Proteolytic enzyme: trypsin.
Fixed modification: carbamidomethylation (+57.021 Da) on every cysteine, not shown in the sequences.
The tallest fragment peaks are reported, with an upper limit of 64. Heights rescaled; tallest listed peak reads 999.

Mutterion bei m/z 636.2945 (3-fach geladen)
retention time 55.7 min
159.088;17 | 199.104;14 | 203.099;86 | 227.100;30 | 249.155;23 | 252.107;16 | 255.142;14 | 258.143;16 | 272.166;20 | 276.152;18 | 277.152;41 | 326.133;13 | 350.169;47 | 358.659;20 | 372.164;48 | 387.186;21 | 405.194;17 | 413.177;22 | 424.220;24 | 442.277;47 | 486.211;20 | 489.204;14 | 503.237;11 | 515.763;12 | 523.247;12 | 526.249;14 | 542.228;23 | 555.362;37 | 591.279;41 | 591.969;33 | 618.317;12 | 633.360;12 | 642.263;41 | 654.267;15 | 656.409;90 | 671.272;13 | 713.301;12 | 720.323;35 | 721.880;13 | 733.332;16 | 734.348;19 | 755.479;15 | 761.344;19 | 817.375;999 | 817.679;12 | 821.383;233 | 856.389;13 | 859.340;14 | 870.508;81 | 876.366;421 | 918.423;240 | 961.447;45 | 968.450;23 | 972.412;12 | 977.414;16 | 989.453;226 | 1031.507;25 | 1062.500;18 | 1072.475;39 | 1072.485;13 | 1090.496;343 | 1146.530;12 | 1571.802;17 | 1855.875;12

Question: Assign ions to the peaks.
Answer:
- 252.107: internal HN
- 258.143: y2-H2O
- 276.152: y2
- 372.164: b3
- 387.186: y3-H2O
- 405.194: y3
- 486.211: b4
- 542.228: internal PEWE
- 591.279: y4
- 671.272: internal PEWEE
- 720.323: y5
- 761.344: b6
- 817.375: y6
- 859.340: b7-NH3
- 876.366: b7
- 918.423: y7
- 989.453: b8
- 1031.507: y8
- 1062.500: a9
- 1072.485: b9-H2O
- 1090.496: b9
- 1146.530: y9

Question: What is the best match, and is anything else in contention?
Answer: YAHNQFDITPEWEEK - high